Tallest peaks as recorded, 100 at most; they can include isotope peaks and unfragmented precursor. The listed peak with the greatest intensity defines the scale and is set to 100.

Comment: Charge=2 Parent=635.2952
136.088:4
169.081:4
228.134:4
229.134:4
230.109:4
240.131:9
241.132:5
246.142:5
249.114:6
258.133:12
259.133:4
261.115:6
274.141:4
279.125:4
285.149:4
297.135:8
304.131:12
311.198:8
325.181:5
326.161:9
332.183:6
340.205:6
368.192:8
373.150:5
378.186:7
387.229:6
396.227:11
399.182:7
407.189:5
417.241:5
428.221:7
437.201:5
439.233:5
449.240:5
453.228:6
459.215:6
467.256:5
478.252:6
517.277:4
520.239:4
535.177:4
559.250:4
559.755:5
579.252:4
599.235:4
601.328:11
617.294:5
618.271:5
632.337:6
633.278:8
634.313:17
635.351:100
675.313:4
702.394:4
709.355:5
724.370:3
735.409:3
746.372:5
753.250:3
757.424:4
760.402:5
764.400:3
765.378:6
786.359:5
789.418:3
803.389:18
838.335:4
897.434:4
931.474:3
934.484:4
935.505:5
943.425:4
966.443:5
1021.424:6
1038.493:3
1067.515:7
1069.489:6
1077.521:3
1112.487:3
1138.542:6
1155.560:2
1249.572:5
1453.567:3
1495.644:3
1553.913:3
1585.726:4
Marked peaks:
y6 633.278
y7 746.372
y8 803.389
y9 966.443
y10 1067.515
y11 1138.542
b3 304.131
y8-NH3 786.359
Assignment: MATYGLADDGQK (prob. 90%)
Chemical formula: C53H84N14O20S
Theoretical neutral mass: 1268.5707 Da
Explained intensity: 12%
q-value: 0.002
Measured neutral mass: 1268.576 Da

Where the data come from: Peptides were produced with trypsin as the protease. The measurements were made on TripleTOF 5600.